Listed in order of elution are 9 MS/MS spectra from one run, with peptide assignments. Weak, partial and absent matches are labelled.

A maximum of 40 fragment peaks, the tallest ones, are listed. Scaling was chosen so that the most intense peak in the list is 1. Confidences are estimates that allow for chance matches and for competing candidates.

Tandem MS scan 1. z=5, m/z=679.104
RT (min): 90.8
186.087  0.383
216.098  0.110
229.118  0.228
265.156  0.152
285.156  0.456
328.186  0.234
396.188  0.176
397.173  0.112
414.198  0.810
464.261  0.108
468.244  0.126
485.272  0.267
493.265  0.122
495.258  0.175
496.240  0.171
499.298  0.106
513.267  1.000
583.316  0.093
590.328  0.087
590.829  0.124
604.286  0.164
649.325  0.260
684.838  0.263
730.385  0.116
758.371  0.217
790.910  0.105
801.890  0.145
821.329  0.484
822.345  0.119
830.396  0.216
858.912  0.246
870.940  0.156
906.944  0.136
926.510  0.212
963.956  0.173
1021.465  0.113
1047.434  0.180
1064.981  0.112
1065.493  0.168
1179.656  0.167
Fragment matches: 583.32 y5; 730.39 y6; 926.51 y8; 1179.66 y11; 590.33 y11(2+); 790.91 y14(2+); 870.94 y15(2+); 963.96 y17(2+); 1021.47 y18(2+); 1064.98 y19(2+); 821.33 b7; 1047.43 b9; 822.35 b22(3+); 590.83 y11(2+) M+1
Call: GC(+57.02)GQRFDPETNSDDAC(+57.02)TYHPGVPVFHDALK via the M+1 peak 0.70 or GC(+57.02)GQRFDPETN(+0.98)SDDAC(+57.02)TYHPGVPVFHDALK 0.20
The 1 Da shift has two readings: isotope or deamidation.

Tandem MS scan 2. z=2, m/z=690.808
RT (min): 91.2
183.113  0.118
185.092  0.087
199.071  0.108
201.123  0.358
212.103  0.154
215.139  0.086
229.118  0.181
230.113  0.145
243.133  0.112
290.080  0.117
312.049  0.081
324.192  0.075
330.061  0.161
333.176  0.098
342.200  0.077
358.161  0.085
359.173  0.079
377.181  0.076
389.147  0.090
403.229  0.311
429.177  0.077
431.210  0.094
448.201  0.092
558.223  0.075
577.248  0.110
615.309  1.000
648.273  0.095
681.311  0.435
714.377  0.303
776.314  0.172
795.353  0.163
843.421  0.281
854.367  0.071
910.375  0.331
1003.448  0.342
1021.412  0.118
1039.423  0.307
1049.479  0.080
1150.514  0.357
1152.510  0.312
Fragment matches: 403.23 y3; 615.31 y5; 714.38 y6; 843.42 y7; 1003.45 y8; 1150.51 y9; 230.11 b2; 377.18 b3; 212.10 b2-18; 359.17 b3-18; 681.31 precursor-18(2+); 290.08 internal C(+57.02)E; 389.15 internal C(+57.02)EV
Call: QTFC(+57.02)EVPDLDR via the M+1 peak 0.90
Another precursor seems to contribute: EVLEDFAEDGEK (2+), giving 229.12 b2; 333.18 y3; 342.20 b3; 448.20 y4; 577.25 y5; 795.35 y7; 910.38 y8; 1039.42 y9; 1152.51 y10

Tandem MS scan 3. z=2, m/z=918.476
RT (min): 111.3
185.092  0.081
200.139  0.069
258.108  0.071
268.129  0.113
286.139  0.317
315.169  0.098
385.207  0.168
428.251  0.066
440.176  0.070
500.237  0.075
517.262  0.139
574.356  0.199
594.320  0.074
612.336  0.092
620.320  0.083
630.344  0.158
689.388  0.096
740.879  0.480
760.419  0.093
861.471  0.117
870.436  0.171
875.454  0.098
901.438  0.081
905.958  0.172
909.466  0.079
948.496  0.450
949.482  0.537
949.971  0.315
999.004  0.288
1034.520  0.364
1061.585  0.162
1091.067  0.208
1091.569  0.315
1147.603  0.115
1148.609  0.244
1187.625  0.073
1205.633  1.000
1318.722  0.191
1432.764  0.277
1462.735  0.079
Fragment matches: 574.36 y6; 689.39 y7; 760.42 y8; 861.47 y9; 948.50 y10; 1061.59 y11; 1148.61 y12; 1205.63 y13; 1318.72 y14; 1432.76 y15; 517.26 b5; 630.34 b6; 1187.63 y13-18; 594.32 y13-18(2+); 185.09 b2-18; 286.14 b3-18; 385.21 b4-18; 500.24 b5-17; 612.34 b6-18; 909.47 precursor-17(2+); 428.25 internal TVNI
Call: TTTVNIGSISTADGSALVK via the M+1 peak 0.90

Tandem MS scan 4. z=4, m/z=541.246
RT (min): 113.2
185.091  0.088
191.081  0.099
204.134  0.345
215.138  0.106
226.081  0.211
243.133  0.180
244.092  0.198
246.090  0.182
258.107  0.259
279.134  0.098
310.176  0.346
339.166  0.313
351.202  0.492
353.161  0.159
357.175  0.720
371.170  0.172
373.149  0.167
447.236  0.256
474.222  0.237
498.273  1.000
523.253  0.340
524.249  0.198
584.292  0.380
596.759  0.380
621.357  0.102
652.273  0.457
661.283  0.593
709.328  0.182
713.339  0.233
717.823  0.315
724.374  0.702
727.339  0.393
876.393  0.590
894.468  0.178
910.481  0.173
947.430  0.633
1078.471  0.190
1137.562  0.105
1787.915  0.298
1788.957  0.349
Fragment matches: 310.18 y2; 447.24 y3; 584.29 y4; 713.34 y5; 876.39 y6; 947.43 y7; 474.22 y7(2+); 1078.47 y8; 596.76 y9(2+); 661.28 y10(2+); 717.82 y11(2+); 258.11 b2; 357.18 b3; 727.34 b6; 652.27 y10-18(2+); 339.17 b3-18; 523.25 b5-18; 709.33 b6-18; 185.09 internal PS; 215.14 internal LE-28; 226.08 internal EN-18; 243.13 internal LE; 244.09 internal EN; 246.09 internal NM; 353.16 internal PSW-18; 371.17 internal PSW
Call: QEVPSWLENMAYEHHYK via the M+1 peak 0.90

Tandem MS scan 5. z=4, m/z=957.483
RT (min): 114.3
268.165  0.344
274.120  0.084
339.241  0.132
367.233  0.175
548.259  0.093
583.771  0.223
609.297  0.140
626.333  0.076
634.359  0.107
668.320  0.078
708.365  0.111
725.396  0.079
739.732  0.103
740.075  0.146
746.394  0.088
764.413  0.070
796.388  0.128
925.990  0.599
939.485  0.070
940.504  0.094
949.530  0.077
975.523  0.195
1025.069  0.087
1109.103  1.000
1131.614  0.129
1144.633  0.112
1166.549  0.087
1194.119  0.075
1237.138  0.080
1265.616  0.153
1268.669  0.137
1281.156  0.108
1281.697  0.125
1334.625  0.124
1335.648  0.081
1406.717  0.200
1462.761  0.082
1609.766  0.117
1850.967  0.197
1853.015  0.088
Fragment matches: 634.36 y5; 1131.61 y10; 1268.67 y11; 1850.97 y17; 925.99 y17(2+); 975.52 y18(2+); 1025.07 y19(2+); 1109.10 y21(2+); 739.73 y21(3+); 1144.63 y22(2+); 1281.16 y24(2+); 764.41 b7; 548.26 b10(2+); 1166.55 b11; 583.77 b11(2+); 1265.62 b12; 1609.77 b15; 626.33 y11-17(2+); 746.39 b7-18; 1334.63 b13-18; 668.32 b13-17(2+); 796.39 b15-18(2+); 268.17 internal PAV; 274.12 internal SW; 367.23 internal PAVV
Call: INNAHTIGC(+57.02)NAVSWAPAVVPGSLIDHPSGQKPNYIK via the M+1 peak 0.90

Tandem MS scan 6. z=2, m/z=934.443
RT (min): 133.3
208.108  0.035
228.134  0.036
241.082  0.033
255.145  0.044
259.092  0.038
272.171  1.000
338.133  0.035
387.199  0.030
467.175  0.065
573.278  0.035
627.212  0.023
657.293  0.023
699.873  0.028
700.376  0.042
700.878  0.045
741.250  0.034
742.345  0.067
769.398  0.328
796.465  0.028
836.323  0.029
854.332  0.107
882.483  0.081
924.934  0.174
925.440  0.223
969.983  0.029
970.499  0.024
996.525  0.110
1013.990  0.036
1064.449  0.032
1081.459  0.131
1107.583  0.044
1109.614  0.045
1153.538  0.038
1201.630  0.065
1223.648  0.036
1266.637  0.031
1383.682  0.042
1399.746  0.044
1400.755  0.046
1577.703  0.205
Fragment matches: 272.17 y2; 387.20 y3; 573.28 y4; 769.40 y6; 882.48 y7; 996.53 y8; 1109.61 y9; 1223.65 y10; 1383.68 y11; 255.15 y2-17; 208.11 b2-18; 338.13 b3-17; 467.18 b4-17; 627.21 b5-17; 741.25 b6-17; 854.33 b7-17; 1081.46 b9-17; 1577.70 b13-18; 924.93 precursor-18(2+); 228.13 internal NL; 241.08 internal EE-18; 259.09 internal EE; 925.44 precursor-18(2+) M+1
Call: QPEEC(+57.02)NLNLPVWDPR via the M+1 peak 0.90

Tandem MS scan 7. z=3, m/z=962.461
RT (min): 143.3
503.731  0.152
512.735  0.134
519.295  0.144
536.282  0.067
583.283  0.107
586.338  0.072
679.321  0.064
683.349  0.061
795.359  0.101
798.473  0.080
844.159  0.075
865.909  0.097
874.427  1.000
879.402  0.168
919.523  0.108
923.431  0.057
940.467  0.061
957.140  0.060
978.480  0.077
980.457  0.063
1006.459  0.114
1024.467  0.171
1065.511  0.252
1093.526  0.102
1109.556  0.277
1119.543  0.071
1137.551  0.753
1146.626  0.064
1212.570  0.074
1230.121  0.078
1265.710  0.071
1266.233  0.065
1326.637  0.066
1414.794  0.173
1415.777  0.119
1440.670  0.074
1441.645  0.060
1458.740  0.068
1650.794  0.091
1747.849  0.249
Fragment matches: 519.30 y4; 679.32 y5; 879.40 y7; 978.48 y8; 1065.51 y9; 1212.57 y10; 1440.67 y12; 1650.79 y14; 1747.85 y15; 874.43 y15(2+); 583.28 b5; 795.36 b7; 923.43 b8; 1024.47 b9; 512.74 b9(2+); 1137.55 b10; 865.91 y15-17(2+); 1006.46 b9-18; 503.73 b9-18(2+); 1119.54 b10-18; 1109.56 a10; 536.28 internal PPLNN; 683.35 internal PPLNNF
Call: ERPEAPDQTLPPLNNFSVAEC(+57.02)QLMK via the M+1 peak 0.90

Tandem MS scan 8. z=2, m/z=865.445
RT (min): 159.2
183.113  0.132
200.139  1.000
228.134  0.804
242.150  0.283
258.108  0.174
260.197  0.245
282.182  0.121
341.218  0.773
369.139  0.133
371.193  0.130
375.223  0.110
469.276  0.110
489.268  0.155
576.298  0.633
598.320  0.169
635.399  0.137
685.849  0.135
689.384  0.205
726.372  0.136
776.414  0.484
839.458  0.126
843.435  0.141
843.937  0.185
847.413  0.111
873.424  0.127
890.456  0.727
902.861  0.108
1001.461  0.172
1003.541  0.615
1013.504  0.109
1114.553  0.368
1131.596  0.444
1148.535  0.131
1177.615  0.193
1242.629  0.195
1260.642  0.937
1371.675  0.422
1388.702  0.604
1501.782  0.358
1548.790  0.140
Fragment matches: 260.20 y2; 375.22 y3; 489.27 y4; 576.30 y5; 689.38 y6; 776.41 y7; 890.46 y8; 1003.54 y9; 1131.60 y10; 1260.64 y11; 1388.70 y12; 1501.78 y13; 228.13 b2; 341.22 b3; 469.28 b4; 598.32 b5; 726.37 b6; 839.46 b7; 873.42 y8-17; 1242.63 y11-18; 1371.68 y12-17; 685.85 y12-18(2+); 200.14 a2; 242.15 internal LQ; 258.11 internal QE; 371.19 internal LQE
Call: NLLQEQLNSLSNDIK via the M+1 peak 0.90

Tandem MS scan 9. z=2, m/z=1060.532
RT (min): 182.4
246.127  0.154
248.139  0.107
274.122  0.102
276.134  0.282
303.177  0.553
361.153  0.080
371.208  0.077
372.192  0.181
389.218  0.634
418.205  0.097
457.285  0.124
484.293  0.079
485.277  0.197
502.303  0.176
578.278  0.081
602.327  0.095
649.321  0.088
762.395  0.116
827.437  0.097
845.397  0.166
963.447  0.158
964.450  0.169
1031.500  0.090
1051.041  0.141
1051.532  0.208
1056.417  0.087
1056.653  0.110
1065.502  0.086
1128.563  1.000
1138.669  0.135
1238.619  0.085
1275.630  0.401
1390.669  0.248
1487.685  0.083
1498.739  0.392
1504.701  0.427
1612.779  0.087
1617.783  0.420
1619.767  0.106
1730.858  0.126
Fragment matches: 303.18 y2; 418.21 y3; 602.33 y5; 1031.50 y9; 1128.56 y10; 1275.63 y11; 1390.67 y12; 1504.70 y13; 1617.78 y14; 1730.86 y15; 276.13 b2; 389.22 b3; 502.30 b4; 1487.69 y13-17; 371.21 b3-18; 372.19 b3-17; 484.29 b4-18; 485.28 b4-17; 827.44 b7-17; 248.14 a2; 1051.04 precursor-18(2+); 1051.53 precursor-17(2+)
Call: QFLILNDFPSVNEAIDQR via the M+1 peak 0.90

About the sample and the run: Sample species: Homo sapiens. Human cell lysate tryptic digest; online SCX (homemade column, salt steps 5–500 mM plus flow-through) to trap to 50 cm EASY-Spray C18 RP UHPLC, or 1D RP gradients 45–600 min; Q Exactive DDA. Experimental condition: material: cell lysate tryptic digest; method: 1D RP UHPLC-MS/MS, 240 min gradient. The protein sample was treated with trypsin for digestion. Ions fragmented via HCD.